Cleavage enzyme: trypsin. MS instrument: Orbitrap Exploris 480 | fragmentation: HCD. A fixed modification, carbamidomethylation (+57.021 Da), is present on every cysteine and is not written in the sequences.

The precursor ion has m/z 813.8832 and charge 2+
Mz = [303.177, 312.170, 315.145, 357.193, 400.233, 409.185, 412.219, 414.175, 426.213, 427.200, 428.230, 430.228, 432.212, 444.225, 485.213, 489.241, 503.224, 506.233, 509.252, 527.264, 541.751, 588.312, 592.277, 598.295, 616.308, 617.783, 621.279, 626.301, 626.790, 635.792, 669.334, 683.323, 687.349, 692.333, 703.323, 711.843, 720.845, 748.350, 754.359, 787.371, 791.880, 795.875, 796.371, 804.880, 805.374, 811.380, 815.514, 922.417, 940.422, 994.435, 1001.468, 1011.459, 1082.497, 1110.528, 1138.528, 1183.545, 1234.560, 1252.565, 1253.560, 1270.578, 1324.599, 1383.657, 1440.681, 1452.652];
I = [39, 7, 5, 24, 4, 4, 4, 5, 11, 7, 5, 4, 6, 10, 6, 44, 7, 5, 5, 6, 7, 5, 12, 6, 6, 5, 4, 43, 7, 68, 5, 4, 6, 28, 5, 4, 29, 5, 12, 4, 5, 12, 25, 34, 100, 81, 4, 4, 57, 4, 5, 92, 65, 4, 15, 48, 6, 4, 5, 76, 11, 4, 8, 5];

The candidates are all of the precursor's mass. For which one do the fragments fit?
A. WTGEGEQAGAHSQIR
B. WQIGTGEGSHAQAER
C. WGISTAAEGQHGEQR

Result: C, WGISTAAEGQHGEQR.

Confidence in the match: 0.99
Identified fragments:
ion	m/z
y2	303.177
y4	489.241
y5	626.301
y6	754.359
y7	811.380
y8	940.422
y9	1011.459
y9(2+)	506.233
y10	1082.497
y10(2+)	541.751
y11	1183.545
y11(2+)	592.277
y12	1270.578
y12(2+)	635.792
y13	1383.657
y13(2+)	692.333
y14	1440.681
y14(2+)	720.845
b3	357.193
b4	444.225
b6	616.308
b7	687.349
b10	1001.468
b11	1138.528
b13	1324.599
b14	1452.652
y8-18	922.417
y9-17	994.435
y12-18	1252.565
y12-17	1253.560
y12-18(2+)	626.790
y13-18(2+)	683.323
y14-18(2+)	711.843
b4-18	426.213
b5-18	527.264
b6-18	598.295
b7-18	669.334
a6	588.312
a11	1110.528
precursor-18(2+)	804.880
precursor-17(2+)	805.374